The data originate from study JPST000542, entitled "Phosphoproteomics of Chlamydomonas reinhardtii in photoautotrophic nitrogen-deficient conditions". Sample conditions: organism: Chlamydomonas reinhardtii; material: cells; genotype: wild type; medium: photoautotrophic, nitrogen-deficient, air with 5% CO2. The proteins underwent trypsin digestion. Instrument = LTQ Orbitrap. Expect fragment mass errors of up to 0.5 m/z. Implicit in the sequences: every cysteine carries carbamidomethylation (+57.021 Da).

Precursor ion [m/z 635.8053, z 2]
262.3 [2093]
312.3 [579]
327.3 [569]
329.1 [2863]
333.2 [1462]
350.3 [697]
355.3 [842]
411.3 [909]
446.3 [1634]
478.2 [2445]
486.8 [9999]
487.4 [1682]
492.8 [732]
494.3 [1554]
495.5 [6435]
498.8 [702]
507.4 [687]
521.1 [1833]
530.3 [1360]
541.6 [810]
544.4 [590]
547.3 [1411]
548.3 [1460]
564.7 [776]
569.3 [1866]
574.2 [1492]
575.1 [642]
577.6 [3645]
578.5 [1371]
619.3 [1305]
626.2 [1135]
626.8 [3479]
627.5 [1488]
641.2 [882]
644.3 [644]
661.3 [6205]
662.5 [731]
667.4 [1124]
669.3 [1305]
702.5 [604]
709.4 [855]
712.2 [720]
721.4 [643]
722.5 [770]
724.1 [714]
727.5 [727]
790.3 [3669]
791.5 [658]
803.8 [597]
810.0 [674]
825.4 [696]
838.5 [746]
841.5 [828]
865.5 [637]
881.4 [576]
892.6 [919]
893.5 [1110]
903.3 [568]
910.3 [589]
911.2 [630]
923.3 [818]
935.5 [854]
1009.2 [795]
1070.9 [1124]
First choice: ISS[Phospho]LESQLASR
Confidence: 0.75
Runners-up: IS[Phospho]SLESQLASR (0.25)
The doubt is over which residue is modified.
Fragment matches (top candidate):
262.3 → y2
333.2 → y3
446.3 → y4
574.2 → y5
661.3 → y6
790.3 → y7
825.4 → b7
644.3 → y6-NH3
486.8 → y9-H3PO4++
530.3 → y10-H3PO4++
727.5 → b7-H3PO4
669.3 → a6
626.8 → prec-H2O++
575.1 → y5 iso1
662.5 → y6 iso1